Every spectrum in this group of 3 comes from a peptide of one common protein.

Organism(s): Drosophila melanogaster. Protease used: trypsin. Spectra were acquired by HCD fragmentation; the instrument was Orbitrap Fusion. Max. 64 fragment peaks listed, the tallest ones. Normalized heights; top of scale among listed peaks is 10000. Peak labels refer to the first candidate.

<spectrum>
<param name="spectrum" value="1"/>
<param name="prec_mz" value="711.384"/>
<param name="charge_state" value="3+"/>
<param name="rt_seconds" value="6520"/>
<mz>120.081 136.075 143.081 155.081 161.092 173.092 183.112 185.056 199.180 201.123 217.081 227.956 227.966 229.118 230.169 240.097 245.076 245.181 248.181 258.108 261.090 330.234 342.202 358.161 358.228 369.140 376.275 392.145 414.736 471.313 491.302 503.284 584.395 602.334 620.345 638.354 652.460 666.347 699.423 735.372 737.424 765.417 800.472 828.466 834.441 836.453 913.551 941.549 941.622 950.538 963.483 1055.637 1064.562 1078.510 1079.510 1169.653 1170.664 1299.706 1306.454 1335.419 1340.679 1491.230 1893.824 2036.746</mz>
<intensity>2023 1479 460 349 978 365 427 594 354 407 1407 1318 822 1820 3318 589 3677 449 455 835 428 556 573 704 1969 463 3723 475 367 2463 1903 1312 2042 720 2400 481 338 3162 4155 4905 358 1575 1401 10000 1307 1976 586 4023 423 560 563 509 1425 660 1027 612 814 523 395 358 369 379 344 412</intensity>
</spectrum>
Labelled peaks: 376.28 [y1 +K(tmt)] | 491.30 [y2 +D] | 620.35 [y3 +E] | 735.37 [y4 +D] | 834.44 [y5 +V] | 963.48 [y6 +E] | 1078.51 [y7 +D] | 358.23 [b1 +(tmt)-Q] | 471.31 [b2 +I] | 584.40 [b3 +L] | 699.42 [b4 +D] | 828.47 [b5 +E] | 941.55 [b6 +L] | 1169.65 [b8 +ID] | 602.33 [y3-H2O] | 330.23 [a1] | 800.47 [a5] | 913.55 [a6] | 201.12 [internal LD-CO] | 217.08 [internal DE-CO] | 229.12 [internal LD] | 245.08 [internal DE] | 342.20 [internal ILD] | 358.16 [internal LDE] | 230.17 [tag ion] | 1170.66 [b8 isotope]
Putative peptide: (tmt)-QILDELIDEVDEDK(tmt)
Conf.: 0.99
Could also be: none found

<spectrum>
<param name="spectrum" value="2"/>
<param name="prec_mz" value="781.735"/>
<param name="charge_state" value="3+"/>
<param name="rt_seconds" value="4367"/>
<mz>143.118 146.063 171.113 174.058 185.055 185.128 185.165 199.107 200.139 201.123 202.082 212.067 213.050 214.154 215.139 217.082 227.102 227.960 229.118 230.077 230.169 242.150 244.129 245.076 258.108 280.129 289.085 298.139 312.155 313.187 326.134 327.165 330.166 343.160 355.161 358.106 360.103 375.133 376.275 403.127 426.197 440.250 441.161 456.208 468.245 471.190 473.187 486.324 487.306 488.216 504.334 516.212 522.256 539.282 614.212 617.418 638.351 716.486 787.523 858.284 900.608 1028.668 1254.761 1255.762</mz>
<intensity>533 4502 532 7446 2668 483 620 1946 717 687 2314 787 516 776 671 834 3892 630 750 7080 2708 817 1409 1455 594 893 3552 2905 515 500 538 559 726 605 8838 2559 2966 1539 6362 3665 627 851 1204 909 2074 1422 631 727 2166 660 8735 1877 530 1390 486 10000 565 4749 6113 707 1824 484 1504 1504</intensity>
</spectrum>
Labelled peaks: 376.28 [y1 +K(tmt)] | 504.33 [y2 +Q] | 617.42 [y3 +L] | 716.49 [y4 +V] | 787.52 [y5 +A] | 900.61 [y6 +I] | 1028.67 [y7 +Q] | 1254.76 [y9 +PE] | 174.06 [b1 +(ac)-M] | 289.09 [b2 +D] | 403.13 [b3 +N] | 516.21 [b4 +I] | 486.32 [y2-H2O] | 487.31 [y2-NH3] | 614.21 [b5-NH3] | 858.28 [b7-NH3] | 146.06 [a1] | 375.13 [a3] | 488.22 [a4] | 143.12 [internal AV-CO] | 171.11 [internal AV] | 185.13 [internal IA] | 199.11 [internal TP] | 201.12 [internal ID-CO] | 202.08 [internal DN-CO] | 214.15 [internal QI-CO] | 215.14 [internal LT] | 217.08 [internal DE-CO] | 227.10 [internal PE] | 229.12 [internal ID] | 230.08 [internal DN] | 242.15 [internal QI] | 245.08 [internal DE] | 258.11 [internal EQ] | 312.16 [internal DLT-H2O] | 313.19 [internal QIA] | 330.17 [internal DLT] | 343.16 [internal DNI] | 355.16 [internal PEQ] | 360.10 [internal DED] | 456.21 [internal TPEQ] | 468.25 [internal PEQI] | 473.19 [internal IDED] | 539.28 [internal PEQIA] | 638.35 [internal PEQIAV] | 230.17 [tag ion] | 1255.76 [y9 isotope]
Putative peptide: (ac)-MDNIDEDLTPEQIAVLQK(tmt)
Conf.: 0.99
Could also be: none found

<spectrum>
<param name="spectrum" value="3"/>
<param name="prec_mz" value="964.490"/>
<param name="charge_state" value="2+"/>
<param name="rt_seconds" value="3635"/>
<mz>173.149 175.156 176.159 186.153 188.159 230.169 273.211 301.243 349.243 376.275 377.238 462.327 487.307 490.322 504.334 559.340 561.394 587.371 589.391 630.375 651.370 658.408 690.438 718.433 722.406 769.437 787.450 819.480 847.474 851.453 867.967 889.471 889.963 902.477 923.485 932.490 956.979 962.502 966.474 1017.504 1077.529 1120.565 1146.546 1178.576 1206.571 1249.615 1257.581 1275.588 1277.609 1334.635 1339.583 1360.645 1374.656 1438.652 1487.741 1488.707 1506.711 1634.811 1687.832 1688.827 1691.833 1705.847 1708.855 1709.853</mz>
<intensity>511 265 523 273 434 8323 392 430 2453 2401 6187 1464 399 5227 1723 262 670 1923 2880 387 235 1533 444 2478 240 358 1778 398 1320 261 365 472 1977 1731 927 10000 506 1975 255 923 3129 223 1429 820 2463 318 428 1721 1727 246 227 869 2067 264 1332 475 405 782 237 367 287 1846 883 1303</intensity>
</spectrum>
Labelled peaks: 376.28 [y1 +K(tmt)] | 504.33 [y2 +Q] | 651.37 [y3 +M(ox)] | 722.41 [y4 +A] | 851.45 [y5 +E] | 966.47 [y6 +D] | 1339.58 [y9 +EED] | 1438.65 [y10 +V] | 377.24 [b1 +(tmt)-F] | 490.32 [b2 +I] | 589.39 [b3 +V] | 718.43 [b4 +E] | 847.47 [b5 +E] | 962.50 [b6 +D] | 1077.53 [b7 +D] | 1206.57 [b8 +E] | 1277.61 [b9 +A] | 487.31 [y2-NH3] | 587.37 [y3-CH4SO] | 658.41 [y4-CH4SO] | 787.45 [y5-CH4SO] | 902.48 [y6-CH4SO] | 1017.50 [y7-CH4SO] | 1146.55 [y8-CH4SO] | 1275.59 [y9-CH4SO] | 1374.66 [y10-CH4SO] | 1487.74 [y11-CH4SO] | 1360.65 [b10-CH4SO] | 1488.71 [b11-CH4SO] | 349.24 [a1] | 462.33 [a2] | 561.39 [a3] | 690.44 [a4] | 819.48 [a5] | 1178.58 [a8] | 1249.62 [a9] | 932.49 [prec-CH4SO 2+] | 230.17 [tag ion]
Putative peptide: (tmt)-FIVEEDDEAM(ox)QK(tmt)
Conf.: 0.99
Could also be: none found

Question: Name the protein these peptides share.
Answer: Troponin C, isoform 2 (TpnC47D, P47948).

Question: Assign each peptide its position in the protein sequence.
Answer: MDNIDEDLTPEQIAVLQK (1-18), QILDELIDEVDEDK (50-63), FIVEEDDEAMQK (79-90).

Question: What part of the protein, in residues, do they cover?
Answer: Of 155 residues, they cover 44 (28%).